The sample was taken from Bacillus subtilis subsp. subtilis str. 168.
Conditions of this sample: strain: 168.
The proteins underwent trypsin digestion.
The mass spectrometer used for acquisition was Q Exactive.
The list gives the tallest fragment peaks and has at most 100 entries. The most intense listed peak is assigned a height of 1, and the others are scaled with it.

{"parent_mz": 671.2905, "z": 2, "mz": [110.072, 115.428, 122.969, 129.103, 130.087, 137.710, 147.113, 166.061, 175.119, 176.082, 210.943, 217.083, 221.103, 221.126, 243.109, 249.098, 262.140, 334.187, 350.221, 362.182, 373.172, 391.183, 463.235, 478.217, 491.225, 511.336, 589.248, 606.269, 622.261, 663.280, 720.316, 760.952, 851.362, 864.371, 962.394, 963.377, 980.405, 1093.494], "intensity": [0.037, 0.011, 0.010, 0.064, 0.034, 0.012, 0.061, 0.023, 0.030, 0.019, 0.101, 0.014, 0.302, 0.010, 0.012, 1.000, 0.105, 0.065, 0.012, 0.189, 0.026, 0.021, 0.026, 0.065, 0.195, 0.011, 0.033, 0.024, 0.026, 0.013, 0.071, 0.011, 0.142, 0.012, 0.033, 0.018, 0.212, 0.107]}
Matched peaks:
| m/z | ion |
|---|---|
| 110.07 | immonium H |
| 129.10 | y1-H2O |
| 130.09 | y1-NH3 |
| 147.11 | y1 |
| 217.08 | internal SE |
| 221.10 | a2 |
| 243.11 | internal NQ |
| 249.10 | b2 |
| 262.14 | y2 |
| 334.19 | a3 |
| 362.18 | b3 |
| 373.17 | y3-H2O |
| 391.18 | y3 |
| 478.22 | y4 |
| 491.23 | b4 |
| 589.25 | y5-NH3 |
| 606.27 | y5 |
| 622.26 | b5 |
| 720.32 | y6 |
| 851.36 | y7 |
| 864.37 | b7 |
| 962.39 | y8-H2O |
| 963.38 | y8-NH3 |
| 980.41 | y8 |
| 1093.49 | y9 |
Top hit: [Gln->pyro-Glu]-QHIEMNQSEDK
Probability: 99%
Molecular formula: C54H84N16O22S; Calculated mass: 1340.5667 Da; Mass error: -0.2 ppm; Cleavages seen: 9 of 10; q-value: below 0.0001; Protein match: Uncharacterized protein YvfG (yvfG, P71066)